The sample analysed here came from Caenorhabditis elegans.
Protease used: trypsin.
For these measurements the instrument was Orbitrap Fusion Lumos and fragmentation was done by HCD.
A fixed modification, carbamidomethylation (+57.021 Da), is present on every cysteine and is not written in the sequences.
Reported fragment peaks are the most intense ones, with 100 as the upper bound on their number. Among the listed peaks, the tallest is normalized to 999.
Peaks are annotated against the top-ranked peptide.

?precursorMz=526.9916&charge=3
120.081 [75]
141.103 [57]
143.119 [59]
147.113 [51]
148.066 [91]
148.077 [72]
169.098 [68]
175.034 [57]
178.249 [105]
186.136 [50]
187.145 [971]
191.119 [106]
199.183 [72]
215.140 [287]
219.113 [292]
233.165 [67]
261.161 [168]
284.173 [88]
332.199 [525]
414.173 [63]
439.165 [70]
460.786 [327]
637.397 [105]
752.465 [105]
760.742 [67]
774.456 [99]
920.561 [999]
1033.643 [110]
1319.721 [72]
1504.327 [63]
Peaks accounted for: 147.113 -> y1 +K, 284.173 -> y2 +H, 752.465 -> y6, 920.561 -> y8 +PA, 460.786 -> y8++, 1033.643 -> y9 +L, 215.140 -> b2 +TL, 187.145 -> a2, 141.103 -> internal PA-CO, 169.098 -> internal PA, 191.119 -> internal AF-CO, 219.113 -> internal AF, 233.165 -> internal FL-CO, 261.161 -> internal FL, 332.199 -> internal LAF, 637.397 -> internal PAIELL, 120.081 -> imm. F
Likeliest peptide: TLAFLLPAIELLHK [0.90]
Modified residues: none
Molecular formula: C77H127N17O18
Mass error: -1.0 ppm
Bond coverage: 6 of 13
Protein match: ATP-dependent RNA helicase (B0511.6, O61815)
Protein positions: 119-132
Residues the ladder does not order: T1-L2, A3-L5, P7-A8, I9-L12